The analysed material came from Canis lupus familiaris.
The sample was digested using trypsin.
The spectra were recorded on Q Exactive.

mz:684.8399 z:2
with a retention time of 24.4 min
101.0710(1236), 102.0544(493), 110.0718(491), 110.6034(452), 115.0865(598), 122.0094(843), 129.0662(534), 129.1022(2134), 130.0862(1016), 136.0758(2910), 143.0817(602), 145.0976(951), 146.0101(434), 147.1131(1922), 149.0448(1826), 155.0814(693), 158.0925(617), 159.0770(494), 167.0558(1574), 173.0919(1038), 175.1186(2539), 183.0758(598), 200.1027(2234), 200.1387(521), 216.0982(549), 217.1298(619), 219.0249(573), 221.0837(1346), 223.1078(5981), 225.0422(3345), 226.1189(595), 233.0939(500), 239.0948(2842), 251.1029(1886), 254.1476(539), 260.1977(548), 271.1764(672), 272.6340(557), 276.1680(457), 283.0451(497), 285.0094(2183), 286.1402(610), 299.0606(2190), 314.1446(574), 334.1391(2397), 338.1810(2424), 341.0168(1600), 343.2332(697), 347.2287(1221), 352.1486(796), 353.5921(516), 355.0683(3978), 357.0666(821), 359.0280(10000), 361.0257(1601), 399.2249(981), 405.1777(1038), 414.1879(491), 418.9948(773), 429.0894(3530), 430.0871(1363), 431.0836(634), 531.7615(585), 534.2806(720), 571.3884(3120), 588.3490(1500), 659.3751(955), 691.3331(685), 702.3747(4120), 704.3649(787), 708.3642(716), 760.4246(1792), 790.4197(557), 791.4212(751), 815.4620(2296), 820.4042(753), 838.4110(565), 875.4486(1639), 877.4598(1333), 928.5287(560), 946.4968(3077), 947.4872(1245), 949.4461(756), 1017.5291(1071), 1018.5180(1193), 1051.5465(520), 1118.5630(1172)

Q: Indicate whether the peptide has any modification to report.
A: No, nothing to report.

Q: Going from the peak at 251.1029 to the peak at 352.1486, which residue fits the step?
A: That is a gap of 101.0457, so it matches threonine (T) (residue mass 101.0477).

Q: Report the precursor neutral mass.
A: The m/z less the proton mass (1.00728), all multiplied by 2, is 1367.665 Da.

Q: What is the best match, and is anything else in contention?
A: SYTAADTAAQITR (high, 99%)

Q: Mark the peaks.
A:
223.1078  a2
946.4968  y9
136.0758  immonium Y
175.1186  y1
334.1391  b3-H2O
251.1029  b2
760.4246  y7
875.4486  y8
588.3490  y5
101.0710  immonium Q
1118.5630  y11
1017.5291  y10
405.1777  b4-H2O
659.3751  y6
352.1486  b3
158.0925  y1-NH3
233.0939  b2-H2O
276.1680  y2

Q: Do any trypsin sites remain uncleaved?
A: It has none.

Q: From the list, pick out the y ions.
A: y1, y2, y5, y6, y7, y8, y9, y10 and y11.

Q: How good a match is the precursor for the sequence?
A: The theoretical value, m/z 684.8413, yields a relative error of -2.1 ppm.